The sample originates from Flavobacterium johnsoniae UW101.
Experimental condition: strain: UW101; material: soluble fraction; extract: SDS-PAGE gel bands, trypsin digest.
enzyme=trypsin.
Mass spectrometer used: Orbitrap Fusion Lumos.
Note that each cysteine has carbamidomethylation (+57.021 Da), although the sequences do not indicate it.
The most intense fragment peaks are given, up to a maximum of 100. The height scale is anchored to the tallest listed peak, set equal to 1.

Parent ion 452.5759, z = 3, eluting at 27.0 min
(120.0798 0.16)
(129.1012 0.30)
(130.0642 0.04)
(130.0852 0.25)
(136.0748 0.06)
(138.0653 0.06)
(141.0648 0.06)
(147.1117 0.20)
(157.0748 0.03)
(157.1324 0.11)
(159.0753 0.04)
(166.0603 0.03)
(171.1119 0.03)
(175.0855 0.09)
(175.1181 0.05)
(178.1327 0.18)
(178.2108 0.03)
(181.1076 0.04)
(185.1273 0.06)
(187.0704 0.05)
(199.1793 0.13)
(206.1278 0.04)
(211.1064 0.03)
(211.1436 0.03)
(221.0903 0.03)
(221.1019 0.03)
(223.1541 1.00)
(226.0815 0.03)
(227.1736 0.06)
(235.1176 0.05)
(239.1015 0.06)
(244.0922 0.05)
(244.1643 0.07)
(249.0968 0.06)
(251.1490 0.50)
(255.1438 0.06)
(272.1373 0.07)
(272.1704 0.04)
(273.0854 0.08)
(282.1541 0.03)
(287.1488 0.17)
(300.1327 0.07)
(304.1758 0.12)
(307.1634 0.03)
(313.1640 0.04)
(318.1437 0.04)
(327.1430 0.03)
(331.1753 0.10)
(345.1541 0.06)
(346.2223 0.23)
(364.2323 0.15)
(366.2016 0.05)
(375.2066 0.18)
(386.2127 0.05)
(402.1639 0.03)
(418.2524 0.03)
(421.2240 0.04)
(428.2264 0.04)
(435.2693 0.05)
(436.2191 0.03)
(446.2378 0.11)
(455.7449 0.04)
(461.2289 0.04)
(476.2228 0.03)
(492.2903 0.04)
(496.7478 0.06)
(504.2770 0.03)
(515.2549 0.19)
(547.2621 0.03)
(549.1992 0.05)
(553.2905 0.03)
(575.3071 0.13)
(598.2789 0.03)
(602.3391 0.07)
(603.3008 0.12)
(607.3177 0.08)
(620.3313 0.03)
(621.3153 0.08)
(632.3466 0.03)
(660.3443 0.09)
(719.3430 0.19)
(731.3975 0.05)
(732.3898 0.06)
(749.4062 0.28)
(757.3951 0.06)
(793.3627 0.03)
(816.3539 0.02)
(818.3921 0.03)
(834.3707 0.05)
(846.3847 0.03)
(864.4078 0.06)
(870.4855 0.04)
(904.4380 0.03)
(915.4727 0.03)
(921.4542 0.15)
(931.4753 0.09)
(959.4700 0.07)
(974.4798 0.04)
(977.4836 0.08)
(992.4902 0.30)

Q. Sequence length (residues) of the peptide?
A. 11 residues.

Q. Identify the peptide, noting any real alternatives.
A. HILAGDFRPW[Oxidation]K, 90%

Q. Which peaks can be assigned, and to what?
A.
  120.0798 imm F
  129.1012 y1-H2O
  130.0852 y1-NH3
  147.1117 y1
  157.1324 internal-LA-CO
  185.1273 internal-LA
  199.1793 internal-IL-CO
  223.1541 a2
  227.1736 internal-IL
  244.0922 internal-AGD
  251.1490 b2
  272.1373 internal-PW[Oxidation]-CO
  300.1327 internal-PW[Oxidation]
  304.1758 internal-FR
  331.1753 y2-H2O
  346.2223 b3-H2O
  364.2323 b3
  375.2066 y5^2
  428.2264 y3-H2O
  435.2693 b4
  446.2378 y3
  455.7449 b8^2
  461.2289 y7^2
  476.2228 internal-GDFR
  492.2903 b5
  496.7478 y8^2
  504.2770 b9^2
  553.2905 y9^2
  602.3391 y4
  603.3008 internal-FRPW[Oxidation]
  607.3177 b6
  749.4062 y5
  921.4542 y7
  974.4798 y8-H2O
  992.4902 y8

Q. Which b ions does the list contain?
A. b2, b3, b4, b5, b6, b8 and b9.

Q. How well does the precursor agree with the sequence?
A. -6.4 ppm, based on a calculated m/z of 452.5788.

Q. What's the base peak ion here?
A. That peak, m/z 223.1541, is a2: the first 2 residues (HI), charge 1+, minus CO.

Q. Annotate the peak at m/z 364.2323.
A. Identity of m/z 364.2323: b3 - the first 3 residues (HIL), charge 1+.